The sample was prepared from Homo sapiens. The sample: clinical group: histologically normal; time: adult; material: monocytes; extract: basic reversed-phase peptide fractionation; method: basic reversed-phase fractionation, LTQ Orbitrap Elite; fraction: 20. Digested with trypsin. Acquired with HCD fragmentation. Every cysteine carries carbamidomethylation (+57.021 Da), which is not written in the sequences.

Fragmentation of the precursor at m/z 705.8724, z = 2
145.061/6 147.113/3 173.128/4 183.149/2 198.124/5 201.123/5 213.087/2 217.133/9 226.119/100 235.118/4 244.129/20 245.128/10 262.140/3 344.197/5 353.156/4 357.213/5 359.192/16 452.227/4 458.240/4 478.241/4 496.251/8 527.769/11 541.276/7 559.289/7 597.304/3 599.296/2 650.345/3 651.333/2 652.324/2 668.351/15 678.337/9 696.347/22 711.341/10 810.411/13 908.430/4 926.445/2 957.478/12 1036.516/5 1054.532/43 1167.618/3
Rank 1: [+43.0058]-TVLPFVNTHPDK
Estimated confidence: 99%
Molecular formula: C64H99N17O19; Monoisotopic mass: 1409.7303 Da; Precursor mass error: -0.0 ppm; Matched intensity: 84%; Protein: Integrin beta-2 (ITGB2, P05107); Protein positions: 175-186; Protein's organism: Homo sapiens; Residues the ladder does not order: none
Ions assigned:
mz,ion
147.11,y(1)
262.14,y(2)
359.19,y(3)
496.25,y(4)
597.30,y(5)
711.34,y(6)
810.41,y(7)
957.48,y(8)
1054.53,y(9)
527.77,y(9)^2
1167.62,y(10)
145.06,b(1)
244.13,b(2)
357.21,b(3)
478.24,y(4)-18
1036.52,y(9)-18
226.12,b(2)-18
213.09,int(PD)
217.13,int(PF-28)
235.12,int(HP)
245.13,int(PF)
344.20,int(PFV)
353.16,int(NTH)
452.23,int(VNTH)
458.24,int(PFVN)
559.29,int(PFVNT)
696.35,int(PFVNTH)